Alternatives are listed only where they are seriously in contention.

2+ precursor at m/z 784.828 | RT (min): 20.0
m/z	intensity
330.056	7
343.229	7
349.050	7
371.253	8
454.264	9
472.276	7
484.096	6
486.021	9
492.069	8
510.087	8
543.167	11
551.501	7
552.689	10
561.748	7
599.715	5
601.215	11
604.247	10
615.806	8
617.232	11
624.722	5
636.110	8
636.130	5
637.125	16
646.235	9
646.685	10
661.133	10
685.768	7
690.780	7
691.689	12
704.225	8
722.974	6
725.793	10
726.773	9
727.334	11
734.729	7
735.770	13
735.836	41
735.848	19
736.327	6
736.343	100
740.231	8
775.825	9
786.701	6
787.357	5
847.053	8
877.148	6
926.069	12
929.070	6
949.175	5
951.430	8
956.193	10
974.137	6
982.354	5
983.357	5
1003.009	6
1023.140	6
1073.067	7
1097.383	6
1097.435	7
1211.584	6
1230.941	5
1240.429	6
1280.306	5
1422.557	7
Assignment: S[+79.9663]GDELREDDEPVK
Reliability: toss-up, 55%
Measured neutral mass: 1567.641 Da
Peak assignments: 343.229 is y3, 454.264 is y4-H2O, 472.276 is y4, 735.836 is precursor-H3PO4(2+), 775.825 is precursor-H2O(2+), 982.354 is b8, 983.357 is b8 M+1, 1097.383 is b9, 1211.584 is y10-H2O, 1422.557 is b12

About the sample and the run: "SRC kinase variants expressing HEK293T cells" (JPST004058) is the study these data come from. Sampled organism(s): Homo sapiens. Recorded for this sample: strain: HEK293T; material: cell lysate; extract: TiO2 phosphopeptide enrichment. The peptides come from proteins digested with trypsin.